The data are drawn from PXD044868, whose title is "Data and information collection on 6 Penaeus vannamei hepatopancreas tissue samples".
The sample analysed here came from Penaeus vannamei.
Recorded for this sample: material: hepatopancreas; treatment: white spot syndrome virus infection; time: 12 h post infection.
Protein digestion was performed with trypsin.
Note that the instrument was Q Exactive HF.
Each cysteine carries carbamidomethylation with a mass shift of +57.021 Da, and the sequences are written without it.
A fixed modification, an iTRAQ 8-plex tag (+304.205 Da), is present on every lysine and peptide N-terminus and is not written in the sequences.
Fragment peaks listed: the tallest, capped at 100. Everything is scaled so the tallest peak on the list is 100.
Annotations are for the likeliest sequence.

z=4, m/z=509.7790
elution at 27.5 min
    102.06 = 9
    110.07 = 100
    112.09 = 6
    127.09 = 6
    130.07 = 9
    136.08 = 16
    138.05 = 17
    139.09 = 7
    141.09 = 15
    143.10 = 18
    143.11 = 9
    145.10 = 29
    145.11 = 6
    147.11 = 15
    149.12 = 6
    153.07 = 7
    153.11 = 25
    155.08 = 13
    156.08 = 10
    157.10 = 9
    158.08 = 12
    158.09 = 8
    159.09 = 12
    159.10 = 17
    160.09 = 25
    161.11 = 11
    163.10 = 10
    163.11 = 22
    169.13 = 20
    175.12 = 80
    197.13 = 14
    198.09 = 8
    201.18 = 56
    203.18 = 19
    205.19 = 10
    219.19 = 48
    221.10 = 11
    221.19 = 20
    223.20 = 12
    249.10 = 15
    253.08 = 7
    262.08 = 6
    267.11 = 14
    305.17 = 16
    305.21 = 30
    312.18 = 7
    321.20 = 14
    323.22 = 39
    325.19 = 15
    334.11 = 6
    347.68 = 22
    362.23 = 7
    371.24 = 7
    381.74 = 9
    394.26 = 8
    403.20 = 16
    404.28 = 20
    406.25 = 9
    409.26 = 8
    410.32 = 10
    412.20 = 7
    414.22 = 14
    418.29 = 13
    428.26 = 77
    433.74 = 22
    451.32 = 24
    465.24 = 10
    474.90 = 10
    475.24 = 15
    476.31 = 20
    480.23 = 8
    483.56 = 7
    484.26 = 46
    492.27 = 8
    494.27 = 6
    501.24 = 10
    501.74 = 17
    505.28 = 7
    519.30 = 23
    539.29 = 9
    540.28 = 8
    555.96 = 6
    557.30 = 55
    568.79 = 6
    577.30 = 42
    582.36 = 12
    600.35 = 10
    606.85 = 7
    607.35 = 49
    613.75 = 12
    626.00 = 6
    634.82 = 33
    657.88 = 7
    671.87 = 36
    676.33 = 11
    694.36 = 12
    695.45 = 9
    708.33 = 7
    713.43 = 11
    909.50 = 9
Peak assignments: [(110.07, "immonium H"), (175.12, "y1"), (428.26, "y4"), (557.30, "y5"), (607.35, "b5 2+"), (671.87, "b6 2+"), (305.21, "cleaved tag"), (519.30, "b2"), (347.68, "y6 2+"), (404.28, "b1"), (476.31, "b3 2+"), (403.20, "y7-H2O 2+"), (694.36, "y6"), (539.29, "y5-H2O"), (102.06, "immonium E"), (158.09, "y1-NH3"), (540.28, "y5-NH3"), (371.24, "y3"), (412.20, "y7 2+"), (505.28, "precursor-H2O 4+"), (112.09, "immonium R-NH3"), (555.96, "b9 3+")]
Likeliest peptide: VDKFDEHEGPVR
Reliability: 0.99
Molecular formula: C76[13C]14H142N24[15N]2O27
Error: -3.9 ppm
Cleavages seen: 9 of 11
Protein match: Coatomer subunit alpha (C7M84_017565, A0A3R7NR42)
Position in protein: 286-297
Organism: Penaeus vannamei
Precursor neutral mass: 2035.087 Da
Order taken from the database: F4-D5, P10-V11